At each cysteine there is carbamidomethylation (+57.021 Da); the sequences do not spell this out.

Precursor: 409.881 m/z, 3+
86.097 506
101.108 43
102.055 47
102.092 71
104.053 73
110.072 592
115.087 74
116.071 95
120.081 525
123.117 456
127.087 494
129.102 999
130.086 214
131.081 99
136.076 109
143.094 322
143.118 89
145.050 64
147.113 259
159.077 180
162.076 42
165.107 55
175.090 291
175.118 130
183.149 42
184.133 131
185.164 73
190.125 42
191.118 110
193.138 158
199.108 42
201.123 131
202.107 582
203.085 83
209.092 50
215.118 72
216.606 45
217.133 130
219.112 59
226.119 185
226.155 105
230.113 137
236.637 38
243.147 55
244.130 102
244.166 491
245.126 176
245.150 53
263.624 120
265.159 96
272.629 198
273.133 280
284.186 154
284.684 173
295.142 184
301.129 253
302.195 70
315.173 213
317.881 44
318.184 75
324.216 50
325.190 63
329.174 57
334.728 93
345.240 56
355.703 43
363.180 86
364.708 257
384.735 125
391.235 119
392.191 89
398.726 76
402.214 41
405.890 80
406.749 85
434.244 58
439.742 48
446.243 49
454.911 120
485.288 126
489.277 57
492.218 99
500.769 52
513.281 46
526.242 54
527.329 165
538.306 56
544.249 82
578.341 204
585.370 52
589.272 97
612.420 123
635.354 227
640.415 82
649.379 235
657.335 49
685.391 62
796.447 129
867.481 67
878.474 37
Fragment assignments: y1 at 175.118, y5 at 578.341, y6 at 649.379, y6++ at 325.190, y7 at 796.447, y7++ at 398.726, y8 at 867.481, y8++ at 434.244, y10++ at 513.281, b2 at 203.085, a2 at 175.090, imm(K) at 101.108, imm(M) at 104.053, imm(F) at 120.081
Best match: AMSAAFAGFAKR, 90%
Explained intensity: 14%
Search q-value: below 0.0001
Neutral mass: 1226.621 Da
Probably co-isolated: HYKDLVDKPFFPK [z=4] - y1 at 147.113, y2 at 244.166, b2 at 301.129, y3 at 391.235, y4 at 538.306, b4 at 544.249, y5 at 635.354, b5 at 657.335, y7 at 878.474

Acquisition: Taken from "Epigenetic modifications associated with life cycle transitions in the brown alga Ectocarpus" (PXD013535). The specimen is from Ectocarpus siliculosus. The study surveys histone post-translational modifications in the brown alga Ectocarpus by mass spectrometry of gel-purified histones. It combines this census with ChIP-seq and RNA-seq of sporophyte and gametophyte generations to relate histone marks to generation-biased gene expression. The deposited runs are identification runs. Sample details: strain: Ec32; material: histones from isolated nuclei; extract: acid-extracted histones, SDS-PAGE gel band, protease digest. Digestion protease: trypsin. Measured on Q Exactive HF-X (HCD).